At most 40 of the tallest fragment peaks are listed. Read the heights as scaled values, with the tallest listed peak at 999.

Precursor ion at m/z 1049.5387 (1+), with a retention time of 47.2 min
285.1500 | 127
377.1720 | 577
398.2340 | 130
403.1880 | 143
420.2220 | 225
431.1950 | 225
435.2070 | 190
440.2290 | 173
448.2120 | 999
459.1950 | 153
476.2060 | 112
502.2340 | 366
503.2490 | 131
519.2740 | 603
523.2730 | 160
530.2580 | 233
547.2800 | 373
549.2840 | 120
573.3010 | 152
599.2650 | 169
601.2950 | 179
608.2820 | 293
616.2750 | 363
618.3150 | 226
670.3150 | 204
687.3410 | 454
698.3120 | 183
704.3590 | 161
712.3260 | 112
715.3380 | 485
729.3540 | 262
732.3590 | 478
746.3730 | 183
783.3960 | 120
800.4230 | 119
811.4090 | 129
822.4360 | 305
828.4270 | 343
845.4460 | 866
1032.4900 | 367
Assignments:
| m/z | ion |
|---|---|
| 503.2490 | y4 |
| 377.1720 | b3 +VYN |
| 448.2120 | b4 +A |
| 547.2800 | b5 +V |
| 618.3150 | b6 +A |
| 732.3590 | b7 +N |
| 845.4460 | b8 +L |
| 431.1950 | b4-NH3 |
| 530.2580 | b5-NH3 |
| 601.2950 | b6-NH3 |
| 715.3380 | b7-NH3 |
| 828.4270 | b8-NH3 |
| 420.2220 | a4 |
| 704.3590 | a7 |
| 1032.4900 | p-NH3 |
| 285.1500 | internal NAV |
| 398.2340 | internal VANL |
Peptide candidates:
* VYNAVANLW (prob. 0.99)
Modified residues: none
Elemental formula: C50H72N12O13
Intensity explained: 55%
Backbone bonds with an ion: 6 of 8
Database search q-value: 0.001
Protein: Cyclic GMP-AMP phosphodiesterase SMPDL3A (SMPDL3A, Q92484)
Taxon: Homo sapiens

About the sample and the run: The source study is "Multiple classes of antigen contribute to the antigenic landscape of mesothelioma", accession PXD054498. The sample under study is from Homo sapiens. The sample: material: pleural effusion cells; clinical group: epithelioid malignant pleural mesothelioma; extract: HLA class I peptides (W6/32 immunoprecipitation). Sample preparation did not include digestion with a protease. The peptides were measured on Bruker Daltonics timsTOF series.